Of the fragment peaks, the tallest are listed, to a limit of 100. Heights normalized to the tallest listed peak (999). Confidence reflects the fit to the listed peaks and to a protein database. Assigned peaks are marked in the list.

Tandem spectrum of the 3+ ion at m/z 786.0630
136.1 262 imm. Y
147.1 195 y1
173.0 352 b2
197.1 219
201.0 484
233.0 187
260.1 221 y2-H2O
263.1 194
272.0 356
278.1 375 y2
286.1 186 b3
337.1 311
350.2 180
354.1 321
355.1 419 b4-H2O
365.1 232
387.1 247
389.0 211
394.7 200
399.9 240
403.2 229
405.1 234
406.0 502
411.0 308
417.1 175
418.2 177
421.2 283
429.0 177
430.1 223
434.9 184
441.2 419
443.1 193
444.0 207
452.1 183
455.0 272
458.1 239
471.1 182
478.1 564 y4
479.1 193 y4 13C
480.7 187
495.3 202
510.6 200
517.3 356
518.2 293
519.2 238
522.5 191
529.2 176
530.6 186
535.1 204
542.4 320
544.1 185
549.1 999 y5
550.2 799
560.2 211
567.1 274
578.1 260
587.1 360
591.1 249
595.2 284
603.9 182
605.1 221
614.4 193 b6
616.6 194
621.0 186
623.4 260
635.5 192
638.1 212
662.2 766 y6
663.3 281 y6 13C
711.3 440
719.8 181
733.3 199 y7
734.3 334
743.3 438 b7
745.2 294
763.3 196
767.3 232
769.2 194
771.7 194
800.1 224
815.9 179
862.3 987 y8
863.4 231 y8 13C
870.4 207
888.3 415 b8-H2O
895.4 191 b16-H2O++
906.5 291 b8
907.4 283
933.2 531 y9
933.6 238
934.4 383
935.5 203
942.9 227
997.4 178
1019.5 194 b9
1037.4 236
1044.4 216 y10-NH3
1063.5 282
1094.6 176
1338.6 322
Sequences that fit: {"TAISLQEYLFEQAEAIAAEMK": 0.99}
Modified residues: none; Chemical formula: C105H166N24O35S; Matched intensity: 31%; Backbone bonds with an ion: 14 of 20; Source protein: Transcriptional regulator, CopG family (Tery_0629, Q118K3)

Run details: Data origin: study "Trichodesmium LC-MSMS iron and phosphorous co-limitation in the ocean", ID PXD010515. The analysed material came from Trichodesmium erythraeum IMS101. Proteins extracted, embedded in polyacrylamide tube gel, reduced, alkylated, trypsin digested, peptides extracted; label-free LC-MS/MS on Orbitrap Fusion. Conditions of this sample: strain: IMS101. Digest: trypsin. Spectrometer: Orbitrap Fusion. Expect fragment mass errors of up to 0.5 m/z.